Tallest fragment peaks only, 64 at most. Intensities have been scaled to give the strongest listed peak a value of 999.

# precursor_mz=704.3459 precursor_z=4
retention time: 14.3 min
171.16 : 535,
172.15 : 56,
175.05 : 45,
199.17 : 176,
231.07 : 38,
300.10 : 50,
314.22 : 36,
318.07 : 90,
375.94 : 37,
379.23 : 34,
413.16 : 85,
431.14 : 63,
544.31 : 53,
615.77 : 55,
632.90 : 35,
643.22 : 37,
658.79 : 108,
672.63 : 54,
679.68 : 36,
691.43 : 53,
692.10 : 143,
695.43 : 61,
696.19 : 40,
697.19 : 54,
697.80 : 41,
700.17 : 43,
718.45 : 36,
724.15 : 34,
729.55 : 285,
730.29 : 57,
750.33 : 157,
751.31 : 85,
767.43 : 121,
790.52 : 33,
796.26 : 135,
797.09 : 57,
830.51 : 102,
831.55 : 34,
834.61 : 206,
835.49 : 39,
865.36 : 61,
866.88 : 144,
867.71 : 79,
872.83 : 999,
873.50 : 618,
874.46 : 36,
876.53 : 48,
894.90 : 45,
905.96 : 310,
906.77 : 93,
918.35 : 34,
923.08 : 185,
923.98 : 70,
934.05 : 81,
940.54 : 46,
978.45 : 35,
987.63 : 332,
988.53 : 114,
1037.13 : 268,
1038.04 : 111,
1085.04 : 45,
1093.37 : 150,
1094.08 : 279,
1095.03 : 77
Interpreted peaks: 872.83 y22(3+), 171.16 a2, 987.63 y16(2+), 905.96 y23(3+), 729.55 y18(3+), 1037.13 y17(2+), 834.61 y21(3+), 923.08 y15(2+), 199.17 b2, 750.33 y6, 1093.37 y18(2+) or b19-NH3(2+), 692.10 y17(3+), 796.26 y20(3+), 658.79 y16(3+), 830.51 y13(2+), 751.31 y6 13C, 865.36 y7, 175.05 y1, 314.22 b3, 632.90 y10(2+)
Potential peptides:
* VVDDSILVEGKHEERQDDHGHIMR | 0.99
Modified residues: none
Precursor mass error: +1.1 ppm
Share of listed intensity explained: 57%
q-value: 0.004
Protein: Heat shock protein 26 (Hsp26, P02517)
Organism: Drosophila melanogaster
Order taken from the database: S5-I6, G10-K11, H12-E14, R15-D17, H19-M23

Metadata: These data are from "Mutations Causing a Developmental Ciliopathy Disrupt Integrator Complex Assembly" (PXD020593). Species in the dataset: Drosophila melanogaster and Homo sapiens. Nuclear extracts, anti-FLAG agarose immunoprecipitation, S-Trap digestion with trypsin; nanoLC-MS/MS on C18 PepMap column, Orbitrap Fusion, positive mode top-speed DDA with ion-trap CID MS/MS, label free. The sample: strain: S2. Protease: trypsin. Which instrument? Orbitrap Fusion. Fragment m/z values are accurate only to about 0.5.